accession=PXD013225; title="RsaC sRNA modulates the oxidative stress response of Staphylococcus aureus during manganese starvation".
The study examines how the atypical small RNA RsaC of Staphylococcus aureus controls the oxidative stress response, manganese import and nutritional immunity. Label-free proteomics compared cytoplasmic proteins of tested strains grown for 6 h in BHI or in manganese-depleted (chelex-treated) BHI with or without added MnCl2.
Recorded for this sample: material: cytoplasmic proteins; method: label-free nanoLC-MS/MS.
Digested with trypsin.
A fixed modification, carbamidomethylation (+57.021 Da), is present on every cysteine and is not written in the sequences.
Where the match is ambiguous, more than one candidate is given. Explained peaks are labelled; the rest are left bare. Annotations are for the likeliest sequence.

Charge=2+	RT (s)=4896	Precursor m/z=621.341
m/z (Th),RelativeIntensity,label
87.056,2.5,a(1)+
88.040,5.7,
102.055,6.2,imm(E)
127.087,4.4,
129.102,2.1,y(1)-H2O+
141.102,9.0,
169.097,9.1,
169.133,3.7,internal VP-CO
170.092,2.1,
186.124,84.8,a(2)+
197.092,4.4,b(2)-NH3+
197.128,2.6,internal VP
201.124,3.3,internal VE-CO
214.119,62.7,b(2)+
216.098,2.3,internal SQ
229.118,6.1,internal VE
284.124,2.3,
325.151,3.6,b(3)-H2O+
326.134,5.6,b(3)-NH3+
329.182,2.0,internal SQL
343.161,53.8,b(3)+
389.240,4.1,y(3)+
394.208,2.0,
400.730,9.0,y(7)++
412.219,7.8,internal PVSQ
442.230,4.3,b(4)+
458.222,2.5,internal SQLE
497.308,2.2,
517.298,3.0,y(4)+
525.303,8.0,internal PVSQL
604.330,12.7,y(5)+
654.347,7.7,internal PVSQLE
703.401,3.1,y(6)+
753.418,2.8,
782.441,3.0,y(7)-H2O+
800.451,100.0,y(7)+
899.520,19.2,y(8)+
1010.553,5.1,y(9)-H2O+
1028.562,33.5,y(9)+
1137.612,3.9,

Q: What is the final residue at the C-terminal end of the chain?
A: That is lysine (K).

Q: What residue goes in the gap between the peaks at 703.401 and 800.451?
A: Delta = 97.050; match: proline (P) (residue mass 97.053).

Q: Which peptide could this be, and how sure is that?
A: NVEVPVSQLEK
Certainty: almost certain, 99%